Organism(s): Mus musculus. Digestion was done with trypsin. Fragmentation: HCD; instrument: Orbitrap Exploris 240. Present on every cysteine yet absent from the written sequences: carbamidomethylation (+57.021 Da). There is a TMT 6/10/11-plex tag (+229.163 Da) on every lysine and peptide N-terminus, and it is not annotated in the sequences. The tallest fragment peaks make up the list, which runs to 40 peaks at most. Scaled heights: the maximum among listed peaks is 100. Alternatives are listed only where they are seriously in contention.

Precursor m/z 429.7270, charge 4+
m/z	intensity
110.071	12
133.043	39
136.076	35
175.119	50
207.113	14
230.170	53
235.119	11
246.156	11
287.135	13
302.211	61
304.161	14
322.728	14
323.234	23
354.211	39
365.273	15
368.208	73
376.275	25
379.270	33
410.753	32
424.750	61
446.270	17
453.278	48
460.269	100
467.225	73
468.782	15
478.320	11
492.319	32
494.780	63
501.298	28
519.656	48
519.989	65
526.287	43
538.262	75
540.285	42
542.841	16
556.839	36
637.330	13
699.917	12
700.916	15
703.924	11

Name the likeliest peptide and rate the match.
RDPHLACVAYER
How sure: firm

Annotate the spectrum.
y1 (175.119); y2 (304.161); y3 (467.225); y4 (538.262); y5 (637.330); b2 (501.298); b4^2 (368.208); b5^2 (424.750); b6^2 (460.269); b7^2 (540.285); y2-17 (287.135); PH internal (235.119); imm. H (110.071); imm. C(cam) (133.043); imm. Y (136.076); intact tag (230.170)